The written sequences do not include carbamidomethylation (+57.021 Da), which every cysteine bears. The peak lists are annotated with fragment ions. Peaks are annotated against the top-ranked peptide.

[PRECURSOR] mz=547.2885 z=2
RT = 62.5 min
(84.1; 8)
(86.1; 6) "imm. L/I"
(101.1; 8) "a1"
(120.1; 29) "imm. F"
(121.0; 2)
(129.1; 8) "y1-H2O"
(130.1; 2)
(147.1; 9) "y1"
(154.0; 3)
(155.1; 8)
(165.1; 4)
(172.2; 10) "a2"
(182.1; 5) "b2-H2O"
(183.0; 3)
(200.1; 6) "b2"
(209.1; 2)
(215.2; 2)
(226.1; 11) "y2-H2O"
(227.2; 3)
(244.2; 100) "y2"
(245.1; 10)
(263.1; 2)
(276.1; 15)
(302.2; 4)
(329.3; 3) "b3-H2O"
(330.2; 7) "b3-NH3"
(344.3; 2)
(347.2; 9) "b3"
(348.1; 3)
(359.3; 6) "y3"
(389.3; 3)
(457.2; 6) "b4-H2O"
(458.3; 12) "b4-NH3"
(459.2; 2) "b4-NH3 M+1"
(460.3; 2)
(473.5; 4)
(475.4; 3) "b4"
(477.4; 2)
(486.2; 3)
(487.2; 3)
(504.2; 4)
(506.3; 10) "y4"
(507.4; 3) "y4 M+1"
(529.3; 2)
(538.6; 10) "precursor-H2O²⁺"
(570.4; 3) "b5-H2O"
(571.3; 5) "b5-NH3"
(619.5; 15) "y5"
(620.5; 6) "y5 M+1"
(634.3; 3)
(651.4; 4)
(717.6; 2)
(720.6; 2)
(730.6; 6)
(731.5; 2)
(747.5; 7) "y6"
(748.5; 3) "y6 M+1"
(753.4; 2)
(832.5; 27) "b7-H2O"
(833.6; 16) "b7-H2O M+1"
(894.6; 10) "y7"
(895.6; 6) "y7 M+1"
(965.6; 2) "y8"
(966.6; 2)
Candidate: QAFQLFDPK
Confidence: almost certain
PTMs: none
Molecular formula: C52H76N12O14
Mass error: +1.9 ppm
Intensity explained: 75%
Cleavages seen: 8 of 8
Protein's organism: Toxoplasma gondii
Measured neutral mass: 1092.562 Da
Residues whose order the peaks leave open: none

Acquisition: The sample material stems from Toxoplasma gondii. Enzyme used for proteolysis: trypsin. Mass spectrometer used: Orbitrap Eclipse. Expect fragment mass errors of up to 0.5 m/z.